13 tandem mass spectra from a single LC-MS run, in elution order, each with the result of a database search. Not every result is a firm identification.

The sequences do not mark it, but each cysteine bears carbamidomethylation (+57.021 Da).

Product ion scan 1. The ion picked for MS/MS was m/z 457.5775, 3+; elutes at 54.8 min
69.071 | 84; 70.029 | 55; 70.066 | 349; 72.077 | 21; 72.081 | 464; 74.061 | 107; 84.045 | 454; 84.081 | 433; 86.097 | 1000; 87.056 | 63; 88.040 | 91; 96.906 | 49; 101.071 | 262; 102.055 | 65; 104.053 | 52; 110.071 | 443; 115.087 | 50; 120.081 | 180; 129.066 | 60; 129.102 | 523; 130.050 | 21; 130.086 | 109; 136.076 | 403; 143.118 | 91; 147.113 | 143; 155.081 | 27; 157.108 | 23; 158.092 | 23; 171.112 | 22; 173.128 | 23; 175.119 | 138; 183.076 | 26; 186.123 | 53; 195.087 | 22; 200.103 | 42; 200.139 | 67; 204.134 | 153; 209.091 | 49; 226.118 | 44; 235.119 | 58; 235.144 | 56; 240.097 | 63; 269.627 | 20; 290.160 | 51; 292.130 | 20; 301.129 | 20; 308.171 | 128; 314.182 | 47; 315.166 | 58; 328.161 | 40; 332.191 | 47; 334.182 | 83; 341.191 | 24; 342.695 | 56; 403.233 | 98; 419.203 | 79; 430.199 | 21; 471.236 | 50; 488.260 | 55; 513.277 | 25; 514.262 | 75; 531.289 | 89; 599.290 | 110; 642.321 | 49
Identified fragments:
y1 147.113
y1++ 74.061
y2 204.134
y3 332.191
y4 403.233
y5 531.289
b2 171.112
b3 308.171
b4 471.236
b5 599.290
y1-H2O 129.102
y1-NH3 130.086
y2-H2O 186.123
y3-H2O 314.182
y3-NH3 315.166
y5-NH3 514.262
y6-NH3 642.321
b3-H2O 290.160
a2 143.118
internal QA 200.103
internal YQ 292.130
internal HY 301.129
internal QQA 328.161
imm Q-NH3 84.045
imm K-NH3 84.081
imm L/I 86.097
imm Q 101.071
imm H 110.071
imm Y 136.076
First choice: GLHYQIQQAQGK
Assignment confidence: 99%

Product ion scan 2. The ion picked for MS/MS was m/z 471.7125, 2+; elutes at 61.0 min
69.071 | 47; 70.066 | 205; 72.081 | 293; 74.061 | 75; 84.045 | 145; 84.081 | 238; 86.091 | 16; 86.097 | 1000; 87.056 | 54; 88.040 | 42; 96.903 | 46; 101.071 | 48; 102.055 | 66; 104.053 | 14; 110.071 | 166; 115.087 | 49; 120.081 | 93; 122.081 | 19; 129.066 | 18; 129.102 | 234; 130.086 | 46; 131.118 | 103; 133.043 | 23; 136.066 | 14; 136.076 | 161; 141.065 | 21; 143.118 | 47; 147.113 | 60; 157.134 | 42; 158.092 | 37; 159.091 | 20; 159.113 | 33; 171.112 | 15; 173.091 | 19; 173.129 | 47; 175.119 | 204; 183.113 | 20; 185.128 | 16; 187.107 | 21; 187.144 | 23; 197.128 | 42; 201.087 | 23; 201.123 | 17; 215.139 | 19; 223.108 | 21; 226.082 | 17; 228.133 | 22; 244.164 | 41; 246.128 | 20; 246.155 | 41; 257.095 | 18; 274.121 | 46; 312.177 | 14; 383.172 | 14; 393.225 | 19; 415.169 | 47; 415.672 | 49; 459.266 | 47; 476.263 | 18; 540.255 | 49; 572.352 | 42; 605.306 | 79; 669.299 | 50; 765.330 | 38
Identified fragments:
y1 175.119
y2 246.155
y3 393.225
y4 540.255
y5 669.299
y6++ 415.169
b2 274.121
y1-NH3 158.092
y4-CH4SO 476.263
y5-CH4SO 605.306
y6-CH4SO 765.330
y6-CH4SO++ 383.172
a2 246.128
imm E-H2O 84.045
imm L/I 86.097
imm E 102.055
imm M 104.053
imm F 120.081
imm C(cam) 133.043
y6++ M+1 415.672
First choice: ICEM[Oxidation]FAR
Assignment confidence: 99%

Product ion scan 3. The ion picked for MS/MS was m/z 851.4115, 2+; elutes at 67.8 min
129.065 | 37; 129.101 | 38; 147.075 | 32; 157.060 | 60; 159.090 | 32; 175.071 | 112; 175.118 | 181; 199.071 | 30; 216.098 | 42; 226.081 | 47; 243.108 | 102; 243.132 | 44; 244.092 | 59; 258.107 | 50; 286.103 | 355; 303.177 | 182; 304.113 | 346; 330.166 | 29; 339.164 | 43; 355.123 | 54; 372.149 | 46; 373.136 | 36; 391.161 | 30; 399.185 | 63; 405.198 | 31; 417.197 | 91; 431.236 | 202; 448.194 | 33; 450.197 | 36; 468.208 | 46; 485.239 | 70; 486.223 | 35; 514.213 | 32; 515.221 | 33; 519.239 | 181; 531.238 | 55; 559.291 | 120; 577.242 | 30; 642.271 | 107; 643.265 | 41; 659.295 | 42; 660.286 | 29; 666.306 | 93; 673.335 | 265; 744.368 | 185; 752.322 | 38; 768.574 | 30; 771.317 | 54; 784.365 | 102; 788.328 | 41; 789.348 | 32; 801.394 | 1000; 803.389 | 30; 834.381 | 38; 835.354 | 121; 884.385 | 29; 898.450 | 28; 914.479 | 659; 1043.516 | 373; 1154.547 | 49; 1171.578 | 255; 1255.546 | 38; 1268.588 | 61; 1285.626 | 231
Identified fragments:
y1 175.118
y2 303.177
y3 431.236
y4 559.291
y5 673.335
y6 744.368
y7 801.394
y8 914.479
y9 1043.516
y10 1171.578
y11 1285.626
b2 175.071
b3 304.113
b4 417.197
b5 531.238
b6 659.295
y7-NH3 784.365
y10-NH3 1154.547
y11-NH3 1268.588
b2-H2O 157.060
b3-H2O 286.103
b4-H2O 399.185
b5-NH3 514.213
b6-NH3 642.271
b7-NH3 771.317
b8-NH3 884.385
a2 147.075
internal GA 129.065
internal NQ 243.108
internal EL 243.132
internal QE 258.107
internal SEL 330.166
internal NQE 372.149
First choice: SSELNQELGANQQQR
Assignment confidence: 99%

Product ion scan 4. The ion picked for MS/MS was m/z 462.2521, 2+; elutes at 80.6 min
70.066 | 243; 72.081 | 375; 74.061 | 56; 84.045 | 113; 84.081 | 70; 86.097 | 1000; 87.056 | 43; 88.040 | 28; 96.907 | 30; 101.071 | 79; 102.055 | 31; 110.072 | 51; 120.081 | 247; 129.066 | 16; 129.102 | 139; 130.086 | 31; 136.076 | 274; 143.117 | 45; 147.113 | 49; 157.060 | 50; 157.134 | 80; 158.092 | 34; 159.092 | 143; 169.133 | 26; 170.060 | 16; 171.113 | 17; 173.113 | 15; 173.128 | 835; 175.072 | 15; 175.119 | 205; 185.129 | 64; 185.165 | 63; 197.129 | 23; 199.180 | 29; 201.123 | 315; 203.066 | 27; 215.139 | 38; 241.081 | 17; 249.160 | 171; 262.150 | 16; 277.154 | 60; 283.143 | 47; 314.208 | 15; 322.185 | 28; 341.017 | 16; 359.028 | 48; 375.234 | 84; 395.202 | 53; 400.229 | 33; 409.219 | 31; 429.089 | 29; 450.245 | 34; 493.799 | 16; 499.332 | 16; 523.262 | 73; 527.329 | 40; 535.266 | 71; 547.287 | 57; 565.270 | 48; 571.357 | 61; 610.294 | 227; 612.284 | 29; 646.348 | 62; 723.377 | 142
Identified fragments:
y1 175.119
y3 395.202
y4 523.262
y5 610.294
y6 723.377
b2 201.123
b3 314.208
y1-NH3 158.092
a2 173.128
imm Q-NH3 84.045
imm L/I 86.097
imm Q 101.071
imm Y 136.076
First choice: SLLSQGYR
Assignment confidence: 95%

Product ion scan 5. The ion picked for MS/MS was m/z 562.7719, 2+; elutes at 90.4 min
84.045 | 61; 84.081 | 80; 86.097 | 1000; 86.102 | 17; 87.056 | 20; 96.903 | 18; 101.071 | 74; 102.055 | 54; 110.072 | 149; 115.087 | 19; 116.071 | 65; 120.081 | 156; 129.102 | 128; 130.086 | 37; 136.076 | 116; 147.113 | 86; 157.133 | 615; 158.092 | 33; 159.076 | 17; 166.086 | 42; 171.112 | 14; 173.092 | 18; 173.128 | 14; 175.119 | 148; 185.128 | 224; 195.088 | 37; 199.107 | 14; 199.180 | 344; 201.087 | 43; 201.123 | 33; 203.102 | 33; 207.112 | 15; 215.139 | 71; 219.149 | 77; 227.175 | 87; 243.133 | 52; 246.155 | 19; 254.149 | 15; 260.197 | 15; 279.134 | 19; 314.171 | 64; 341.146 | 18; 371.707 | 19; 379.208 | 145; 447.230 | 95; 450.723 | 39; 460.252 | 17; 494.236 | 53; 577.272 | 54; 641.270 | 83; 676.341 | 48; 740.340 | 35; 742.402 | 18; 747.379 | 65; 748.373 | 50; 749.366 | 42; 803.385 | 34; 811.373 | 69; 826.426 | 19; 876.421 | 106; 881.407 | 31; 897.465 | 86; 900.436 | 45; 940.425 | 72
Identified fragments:
y1 175.119
y3 379.208
y4 494.236
y5 641.270
y6 740.340
y7 811.373
y8 940.425
b2 185.128
b3 314.171
y1-NH3 158.092
y5-CH4SO 577.272
y6-CH4SO 676.341
y7-CH4SO 747.379
y8-CH4SO 876.421
a2 157.133
internal AV 171.112
internal EA-CO 173.092
internal EA 201.087
internal IE-CO 215.139
internal IE 243.133
imm E-H2O 84.045
imm L/I 86.097
imm E 102.055
imm F 120.081
First choice: AIEAVM[Oxidation]DGFR
Assignment confidence: 99%

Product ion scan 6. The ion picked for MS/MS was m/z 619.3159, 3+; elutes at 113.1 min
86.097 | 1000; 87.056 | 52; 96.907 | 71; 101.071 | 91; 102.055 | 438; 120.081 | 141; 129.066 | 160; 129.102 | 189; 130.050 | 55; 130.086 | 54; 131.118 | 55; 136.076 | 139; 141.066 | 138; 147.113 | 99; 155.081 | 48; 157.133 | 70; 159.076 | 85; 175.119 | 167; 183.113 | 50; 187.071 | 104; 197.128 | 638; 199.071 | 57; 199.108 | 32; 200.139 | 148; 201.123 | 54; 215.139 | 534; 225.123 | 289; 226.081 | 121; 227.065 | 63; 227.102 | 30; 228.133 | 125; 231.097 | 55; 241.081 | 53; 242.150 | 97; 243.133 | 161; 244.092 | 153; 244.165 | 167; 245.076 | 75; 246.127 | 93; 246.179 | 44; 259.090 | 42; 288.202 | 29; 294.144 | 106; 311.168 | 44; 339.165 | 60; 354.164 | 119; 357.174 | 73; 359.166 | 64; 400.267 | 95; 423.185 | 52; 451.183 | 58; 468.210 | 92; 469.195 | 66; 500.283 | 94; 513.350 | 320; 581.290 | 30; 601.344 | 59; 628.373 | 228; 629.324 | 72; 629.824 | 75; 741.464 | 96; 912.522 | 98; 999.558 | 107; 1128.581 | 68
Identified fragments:
y1 147.113
y2 244.165
y3 400.267
y4 513.350
y5 628.373
y6 741.464
y8 912.522
y9 999.558
y9++ 500.283
y10 1128.581
y11++ 629.324
b2 243.133
y1-H2O 129.102
y1-NH3 130.086
b2-H2O 225.123
b3-H2O 354.164
b4-H2O 468.210
b4-NH3 469.195
b5-H2O 581.290
a1 102.055
a2 215.139
internal NL-CO 200.139
internal EN-H2O 226.081
internal NL 228.133
internal EE-CO 231.097
internal EE-H2O 241.081
internal EN 244.092
internal EE 259.090
internal LEN-H2O 339.165
internal LEN 357.174
imm L/I 86.097
imm N 87.056
y11++ M+1 629.824
First choice: ELENLEESGNLDLRPK
Assignment confidence: 99%

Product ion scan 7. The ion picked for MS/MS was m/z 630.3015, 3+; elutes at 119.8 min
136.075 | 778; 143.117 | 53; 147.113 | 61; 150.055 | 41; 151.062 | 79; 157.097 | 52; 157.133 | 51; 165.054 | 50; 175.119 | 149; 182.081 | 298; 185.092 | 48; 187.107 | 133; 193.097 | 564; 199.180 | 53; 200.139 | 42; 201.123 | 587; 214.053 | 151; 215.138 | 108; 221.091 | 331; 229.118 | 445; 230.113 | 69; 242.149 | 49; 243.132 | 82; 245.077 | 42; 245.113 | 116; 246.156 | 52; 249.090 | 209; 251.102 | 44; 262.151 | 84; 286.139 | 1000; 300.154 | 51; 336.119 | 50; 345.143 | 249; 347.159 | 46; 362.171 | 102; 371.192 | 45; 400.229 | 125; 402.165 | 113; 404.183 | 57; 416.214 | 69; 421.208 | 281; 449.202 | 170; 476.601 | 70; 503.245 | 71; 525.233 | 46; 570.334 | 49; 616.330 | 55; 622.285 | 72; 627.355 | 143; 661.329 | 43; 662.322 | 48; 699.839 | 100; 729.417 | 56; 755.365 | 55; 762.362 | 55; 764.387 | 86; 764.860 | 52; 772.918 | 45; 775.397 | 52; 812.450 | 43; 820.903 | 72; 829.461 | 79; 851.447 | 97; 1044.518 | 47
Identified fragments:
y1 175.119
y4 400.229
y6 570.334
y7 627.355
y9 851.447
y14++ 699.839
y16++ 820.903
b2 249.090
b3 362.171
y13-H2O++ 662.322
b2-CH4SO 185.092
First choice: TM[Oxidation]IEGFDDISHGGLPAGR
Assignment confidence: 90%

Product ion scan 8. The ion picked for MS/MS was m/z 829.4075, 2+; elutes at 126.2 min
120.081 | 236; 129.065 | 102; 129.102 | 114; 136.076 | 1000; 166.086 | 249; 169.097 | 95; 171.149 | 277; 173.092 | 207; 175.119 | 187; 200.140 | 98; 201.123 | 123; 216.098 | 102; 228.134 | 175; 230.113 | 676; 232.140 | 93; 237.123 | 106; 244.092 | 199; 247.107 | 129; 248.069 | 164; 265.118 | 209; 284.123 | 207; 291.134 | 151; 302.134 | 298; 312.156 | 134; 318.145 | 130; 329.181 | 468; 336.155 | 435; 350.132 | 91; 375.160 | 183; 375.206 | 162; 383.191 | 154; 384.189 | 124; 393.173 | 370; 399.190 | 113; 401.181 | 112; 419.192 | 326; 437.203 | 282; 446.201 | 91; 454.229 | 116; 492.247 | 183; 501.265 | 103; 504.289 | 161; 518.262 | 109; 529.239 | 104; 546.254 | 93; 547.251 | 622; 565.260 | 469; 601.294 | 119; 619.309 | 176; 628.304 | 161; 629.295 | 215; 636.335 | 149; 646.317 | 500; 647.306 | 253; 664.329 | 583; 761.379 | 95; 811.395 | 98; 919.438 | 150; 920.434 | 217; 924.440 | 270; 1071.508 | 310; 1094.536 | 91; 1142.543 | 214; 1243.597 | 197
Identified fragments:
y7 761.379
y8 924.440
y9 1071.508
y10 1142.543
y11 1243.597
b3 302.134
y1-H2O 129.102
b2-H2O 169.097
b3-H2O 284.123
imm F 120.081
imm Y 136.076
First choice: VSDLTAFYNAEATQK
Assignment confidence: 90%

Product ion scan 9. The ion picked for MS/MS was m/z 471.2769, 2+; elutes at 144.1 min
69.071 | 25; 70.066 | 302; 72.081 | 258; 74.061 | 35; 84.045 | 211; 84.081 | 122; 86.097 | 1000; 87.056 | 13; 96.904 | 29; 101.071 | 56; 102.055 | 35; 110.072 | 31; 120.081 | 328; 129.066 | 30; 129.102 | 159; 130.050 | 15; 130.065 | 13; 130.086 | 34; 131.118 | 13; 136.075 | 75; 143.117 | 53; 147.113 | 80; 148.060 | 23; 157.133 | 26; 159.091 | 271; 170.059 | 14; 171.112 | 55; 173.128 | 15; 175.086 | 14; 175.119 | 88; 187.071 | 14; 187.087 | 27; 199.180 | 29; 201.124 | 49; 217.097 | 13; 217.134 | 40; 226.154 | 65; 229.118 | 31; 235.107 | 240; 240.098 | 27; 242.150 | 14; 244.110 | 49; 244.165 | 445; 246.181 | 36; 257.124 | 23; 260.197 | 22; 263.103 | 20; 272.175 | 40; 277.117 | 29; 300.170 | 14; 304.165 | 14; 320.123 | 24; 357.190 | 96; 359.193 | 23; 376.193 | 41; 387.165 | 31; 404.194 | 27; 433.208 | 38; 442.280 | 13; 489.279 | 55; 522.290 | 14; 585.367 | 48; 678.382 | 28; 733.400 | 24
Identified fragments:
y1 147.113
y2 244.165
y3 359.193
y5 585.367
b2 171.112
b3 357.190
y1-H2O 129.102
y1-NH3 130.086
y2-H2O 226.154
a2 143.117
internal ID-CO 201.124
internal ID 229.118
internal WL-CO 272.175
internal WL 300.170
imm P 70.066
imm K-NH3 84.081
imm L/I 86.097
imm W 159.091
First choice: LGWLIDPK
Assignment confidence: 50%
Close rivals: IGWLIDPK (prob. 50%)

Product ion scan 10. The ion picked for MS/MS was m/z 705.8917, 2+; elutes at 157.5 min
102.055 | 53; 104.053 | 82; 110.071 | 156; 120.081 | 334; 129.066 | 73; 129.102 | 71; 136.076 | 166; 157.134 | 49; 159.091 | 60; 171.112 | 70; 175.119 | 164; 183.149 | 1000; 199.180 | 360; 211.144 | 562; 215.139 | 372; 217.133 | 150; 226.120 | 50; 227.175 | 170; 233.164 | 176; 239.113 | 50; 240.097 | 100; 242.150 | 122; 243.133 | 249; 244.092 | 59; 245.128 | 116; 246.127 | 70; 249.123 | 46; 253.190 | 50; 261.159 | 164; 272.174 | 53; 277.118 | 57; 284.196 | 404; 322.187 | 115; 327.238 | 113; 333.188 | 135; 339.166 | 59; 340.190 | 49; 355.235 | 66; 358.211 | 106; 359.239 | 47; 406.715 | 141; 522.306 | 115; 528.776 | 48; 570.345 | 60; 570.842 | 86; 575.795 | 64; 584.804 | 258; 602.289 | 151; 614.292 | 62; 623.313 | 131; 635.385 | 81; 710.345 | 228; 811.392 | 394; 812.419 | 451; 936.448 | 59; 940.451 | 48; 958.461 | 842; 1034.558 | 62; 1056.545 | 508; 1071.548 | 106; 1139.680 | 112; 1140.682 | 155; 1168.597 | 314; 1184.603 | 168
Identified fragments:
y1 175.119
y3 333.188
y6 602.289
y8 812.419
y8++ 406.715
y10 1056.545
y10++ 528.776
y12 1184.603
b2 227.175
b3 284.196
b4 355.235
a2 199.180
a4 327.238
internal GAP 226.120
internal IGA 242.150
internal FPI 358.211
imm F 120.081
First choice: LIGAPFPIGPDGTR
Assignment confidence: 99%
Probable second peptide in the scan: LEPIFTSSVDRF [z=2] - b2 243.133, y2 322.187, y5 623.313, y6 710.345, y7 811.392, y8 958.461, y9 1071.548, y10 1168.597

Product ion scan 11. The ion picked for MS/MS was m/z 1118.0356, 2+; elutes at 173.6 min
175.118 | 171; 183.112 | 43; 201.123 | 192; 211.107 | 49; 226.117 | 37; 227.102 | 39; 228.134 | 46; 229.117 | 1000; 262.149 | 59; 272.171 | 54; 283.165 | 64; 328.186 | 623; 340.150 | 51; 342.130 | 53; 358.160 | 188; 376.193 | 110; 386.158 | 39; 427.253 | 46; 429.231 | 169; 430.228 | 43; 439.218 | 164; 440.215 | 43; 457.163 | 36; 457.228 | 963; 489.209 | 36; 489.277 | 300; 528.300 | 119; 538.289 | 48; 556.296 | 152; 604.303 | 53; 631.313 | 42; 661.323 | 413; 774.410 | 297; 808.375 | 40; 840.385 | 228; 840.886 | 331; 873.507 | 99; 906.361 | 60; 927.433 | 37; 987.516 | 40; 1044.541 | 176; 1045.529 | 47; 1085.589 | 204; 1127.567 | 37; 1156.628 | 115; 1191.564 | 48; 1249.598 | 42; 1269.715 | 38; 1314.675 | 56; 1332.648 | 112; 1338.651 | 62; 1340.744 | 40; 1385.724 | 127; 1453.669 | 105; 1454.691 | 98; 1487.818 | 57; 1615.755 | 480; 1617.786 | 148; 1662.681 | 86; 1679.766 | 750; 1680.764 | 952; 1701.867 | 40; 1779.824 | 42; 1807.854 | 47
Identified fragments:
y1 175.118
y2 262.149
y3 376.193
y4 489.277
y5 604.303
y6 661.323
y7 774.410
y9 987.516
y10 1044.541
y11 1191.564
y12 1338.651
y13 1453.669
y15 1679.766
y15++ 840.385
b2 229.117
b3 328.186
b4 457.228
b5 556.296
y15-CH4SO 1615.755
b2-H2O 211.107
b4-H2O 439.218
b5-H2O 538.289
a2 201.123
a4 429.231
a5 528.300
internal PE 227.102
internal LN 228.134
internal EVE-H2O 340.150
internal PED 342.130
internal EVE 358.160
y15++ M+1 840.886
y15 M+1 1680.764
First choice: VEVEVPEDFM[Oxidation]GNVIGDLNSR
Assignment confidence: 99%

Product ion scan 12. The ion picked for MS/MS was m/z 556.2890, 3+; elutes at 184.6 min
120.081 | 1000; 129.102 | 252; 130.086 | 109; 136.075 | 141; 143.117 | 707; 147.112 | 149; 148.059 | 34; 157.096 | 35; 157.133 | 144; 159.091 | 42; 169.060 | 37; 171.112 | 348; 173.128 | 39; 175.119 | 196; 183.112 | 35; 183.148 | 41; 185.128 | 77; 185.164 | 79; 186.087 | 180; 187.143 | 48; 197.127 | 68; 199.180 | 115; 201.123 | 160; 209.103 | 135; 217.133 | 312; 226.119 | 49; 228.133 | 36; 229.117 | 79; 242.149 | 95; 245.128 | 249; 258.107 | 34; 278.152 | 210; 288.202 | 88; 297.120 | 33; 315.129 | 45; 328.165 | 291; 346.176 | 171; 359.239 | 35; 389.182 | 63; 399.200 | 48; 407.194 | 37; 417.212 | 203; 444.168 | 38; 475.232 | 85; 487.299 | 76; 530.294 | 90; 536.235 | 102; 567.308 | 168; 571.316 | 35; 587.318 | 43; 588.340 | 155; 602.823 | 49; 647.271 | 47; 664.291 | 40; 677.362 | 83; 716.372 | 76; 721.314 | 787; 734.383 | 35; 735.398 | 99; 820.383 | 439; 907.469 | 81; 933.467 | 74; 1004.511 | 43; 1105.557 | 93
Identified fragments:
y1 147.112
y2 278.152
y3 407.194
y4 536.235
y5 664.291
y6 721.314
y7 820.383
y8 933.467
y9 1004.511
y10 1105.557
b2 171.112
b7 734.383
y1-H2O 129.102
y1-NH3 130.086
y3-H2O 389.182
y5-NH3 647.271
b7-H2O 716.372
a2 143.117
internal VG 157.096
internal AI-CO 157.133
internal AI 185.128
internal GQ 186.087
internal FP-CO 217.133
internal FP 245.128
internal QE 258.107
internal GQE-H2O 297.120
internal GQE 315.129
internal PFT-H2O 328.165
internal PFT 346.176
internal PFTA 417.212
internal GQEE 444.168
internal PFTAI 530.294
imm F 120.081
First choice: AVFPFTAIVGQEEMK
Assignment confidence: 99%

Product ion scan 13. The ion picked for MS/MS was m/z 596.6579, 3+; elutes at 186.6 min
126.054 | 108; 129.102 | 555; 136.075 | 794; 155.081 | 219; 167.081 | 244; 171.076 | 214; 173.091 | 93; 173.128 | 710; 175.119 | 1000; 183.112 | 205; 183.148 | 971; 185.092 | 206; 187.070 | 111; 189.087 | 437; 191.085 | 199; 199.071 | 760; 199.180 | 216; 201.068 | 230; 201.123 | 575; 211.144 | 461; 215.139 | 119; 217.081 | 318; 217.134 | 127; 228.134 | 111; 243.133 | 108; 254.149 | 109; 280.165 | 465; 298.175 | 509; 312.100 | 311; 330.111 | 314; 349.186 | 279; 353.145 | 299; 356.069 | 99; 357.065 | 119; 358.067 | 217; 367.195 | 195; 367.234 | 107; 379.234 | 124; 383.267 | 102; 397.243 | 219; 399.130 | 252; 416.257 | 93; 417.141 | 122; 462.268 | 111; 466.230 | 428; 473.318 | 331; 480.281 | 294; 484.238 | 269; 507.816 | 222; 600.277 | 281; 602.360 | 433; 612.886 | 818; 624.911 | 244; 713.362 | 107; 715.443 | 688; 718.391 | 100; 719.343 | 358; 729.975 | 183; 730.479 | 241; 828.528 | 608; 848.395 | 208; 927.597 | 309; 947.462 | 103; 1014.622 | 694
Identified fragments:
y1 175.119
y4 473.318
y5 602.360
y6 715.443
y7 828.528
y8 927.597
y9 1014.622
y9++ 507.816
y11++ 612.886
b2 217.081
b2-H2O 199.071
b3-H2O 330.111
b4-H2O 417.141
a2 189.087
internal PLS-H2O 280.165
internal PLS 298.175
internal PLSV 397.243
First choice: ESMSEPLSVIIEAVKR
Assignment confidence: 99%

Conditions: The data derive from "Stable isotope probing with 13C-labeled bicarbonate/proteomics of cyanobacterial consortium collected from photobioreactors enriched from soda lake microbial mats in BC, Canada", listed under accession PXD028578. Sample details: organism: cyanobacterial consortium (Candidatus Phormidium alkaliphilum with heterotrophic bacteria); material: cell pellet; treatment: 13C-bicarbonate (2% 13C); setting: stirred photobioreactor, 16:8 h light:dark. The enzyme used for digestion was trypsin. These are HCD spectra acquired on Q Exactive.